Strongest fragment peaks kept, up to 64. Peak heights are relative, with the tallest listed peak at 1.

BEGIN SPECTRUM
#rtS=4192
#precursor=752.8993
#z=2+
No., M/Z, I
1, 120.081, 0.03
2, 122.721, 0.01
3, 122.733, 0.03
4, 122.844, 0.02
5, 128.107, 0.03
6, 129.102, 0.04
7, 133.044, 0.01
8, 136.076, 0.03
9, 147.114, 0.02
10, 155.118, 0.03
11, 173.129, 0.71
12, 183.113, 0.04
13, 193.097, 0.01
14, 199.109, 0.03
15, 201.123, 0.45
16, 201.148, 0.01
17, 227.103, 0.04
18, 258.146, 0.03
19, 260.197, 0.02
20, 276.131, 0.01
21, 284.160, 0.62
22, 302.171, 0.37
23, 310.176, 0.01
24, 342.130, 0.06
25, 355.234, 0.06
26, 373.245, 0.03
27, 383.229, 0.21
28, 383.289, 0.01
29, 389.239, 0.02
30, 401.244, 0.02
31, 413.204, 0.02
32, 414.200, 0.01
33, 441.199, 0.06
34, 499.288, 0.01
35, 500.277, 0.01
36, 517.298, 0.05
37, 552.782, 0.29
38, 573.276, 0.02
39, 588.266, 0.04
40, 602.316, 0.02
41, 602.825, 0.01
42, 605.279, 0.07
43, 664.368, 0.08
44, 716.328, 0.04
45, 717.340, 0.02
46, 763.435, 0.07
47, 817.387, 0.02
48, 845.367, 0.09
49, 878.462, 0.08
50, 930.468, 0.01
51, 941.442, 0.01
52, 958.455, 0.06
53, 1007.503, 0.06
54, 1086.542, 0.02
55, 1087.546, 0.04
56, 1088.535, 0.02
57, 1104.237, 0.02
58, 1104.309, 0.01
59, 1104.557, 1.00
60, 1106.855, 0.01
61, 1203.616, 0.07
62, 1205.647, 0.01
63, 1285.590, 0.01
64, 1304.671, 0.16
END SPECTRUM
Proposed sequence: TVTVPEDVFQELK
How sure: 0.99
Calculated monoisotopic mass: 1503.7821 Da
Bond coverage: 11 of 12
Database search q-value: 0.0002
Species: Aspergillus oryzae
Neutral mass: 1503.784 Da
Order taken from the database: T1-V2
Fragment matches: 147.114 -> y1 +K; 260.197 -> y2 +L; 389.239 -> y3 +E; 517.298 -> y4 +Q; 664.368 -> y5 +F; 763.435 -> y6 +V; 878.462 -> y7 +D; 1007.503 -> y8 +E; 1104.557 -> y9 +P; 552.782 -> y9++; 1203.616 -> y10 +V; 602.316 -> y10++; 1304.671 -> y11 +T; 201.123 -> b2 +TV; 302.171 -> b3 +T; 401.244 -> b4 +V; 129.102 -> y1-H2O; 499.288 -> y4-H2O; 500.277 -> y4-NH3; 1086.542 -> y9-H2O; 183.113 -> b2-H2O; 284.160 -> b3-H2O; 383.229 -> b4-H2O; 173.129 -> a2; 373.245 -> a4; 199.109 -> internal PE-CO; 227.103 -> internal PE; 342.130 -> internal PED; 441.199 -> internal VPED; 588.266 -> internal PEDVF; 716.328 -> internal PEDVFQ; 120.081 -> immonium F

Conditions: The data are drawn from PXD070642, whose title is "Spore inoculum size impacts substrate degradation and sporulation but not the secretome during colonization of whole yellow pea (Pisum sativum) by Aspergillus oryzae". Organisms in this study: Lathyrus oleraceus and Aspergillus oryzae RIB40. Sample conditions: material: aqueous extract of colonized pea; time: 7 days; medium: whole yellow pea (solid-state fermentation). The protease used was trypsin. The instrument used was Orbitrap Exploris 480.